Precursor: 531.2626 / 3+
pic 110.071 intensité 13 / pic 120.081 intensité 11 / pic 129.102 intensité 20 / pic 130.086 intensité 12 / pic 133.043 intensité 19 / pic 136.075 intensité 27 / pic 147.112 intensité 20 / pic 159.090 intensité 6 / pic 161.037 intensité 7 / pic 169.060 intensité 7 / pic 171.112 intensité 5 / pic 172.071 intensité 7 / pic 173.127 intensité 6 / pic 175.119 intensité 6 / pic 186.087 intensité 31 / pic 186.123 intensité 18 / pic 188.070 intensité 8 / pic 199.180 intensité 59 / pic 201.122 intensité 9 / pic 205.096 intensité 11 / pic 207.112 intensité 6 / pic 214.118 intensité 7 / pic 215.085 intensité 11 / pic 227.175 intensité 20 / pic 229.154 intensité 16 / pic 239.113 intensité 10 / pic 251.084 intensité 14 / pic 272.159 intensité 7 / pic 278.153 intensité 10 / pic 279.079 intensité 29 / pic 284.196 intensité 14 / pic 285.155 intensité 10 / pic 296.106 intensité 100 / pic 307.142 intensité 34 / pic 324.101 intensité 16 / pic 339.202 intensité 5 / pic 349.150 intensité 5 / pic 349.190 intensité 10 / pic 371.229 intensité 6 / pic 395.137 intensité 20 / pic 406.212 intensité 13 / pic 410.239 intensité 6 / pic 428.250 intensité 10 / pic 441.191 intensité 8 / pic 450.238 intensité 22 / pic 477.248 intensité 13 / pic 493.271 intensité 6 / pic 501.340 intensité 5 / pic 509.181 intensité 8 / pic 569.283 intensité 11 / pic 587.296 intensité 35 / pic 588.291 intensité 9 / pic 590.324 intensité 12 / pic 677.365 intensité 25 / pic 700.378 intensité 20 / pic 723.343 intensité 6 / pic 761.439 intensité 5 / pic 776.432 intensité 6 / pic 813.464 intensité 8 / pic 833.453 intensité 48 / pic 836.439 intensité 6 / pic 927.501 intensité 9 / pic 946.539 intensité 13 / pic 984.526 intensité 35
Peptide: C[Carbamidomethyl]YANVGNLLHTAMK (secure)
Formula: C68H110N20O20S2
Share of listed intensity explained: 59%
Cleavages seen: 12 of 13
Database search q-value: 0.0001
Taxon: Homo sapiens
Specificity: one end was not made by the enzyme
Residues the ladder does not order: C1-Y2
Fragment matches:
110.071 imm. H
129.102 y(1)-H2O
130.086 y(1)-NH3
133.043 a(1)
136.075 imm. Y
147.112 y(1)
172.071 internal GN
186.087 internal AN
186.123 internal NV-CO
199.180 internal LL-CO
214.118 internal NV
227.175 internal LL
239.113 internal HT
278.153 y(2)
285.155 internal ANV
296.106 a(2)
324.101 b(2)
349.150 internal YAN
349.190 y(3)
395.137 b(3)
441.191 internal HTAM
450.238 y(4)
509.181 b(4)
569.283 y(5)-H2O
587.296 y(5)
700.378 y(6)
813.464 y(7)
927.501 y(8)
984.526 y(9)

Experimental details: The origin of the sample is Homo sapiens. Sample conditions: material: saliva. Digestion of the proteins employed trypsin. MS instrument: Q Exactive | fragmentation: HCD.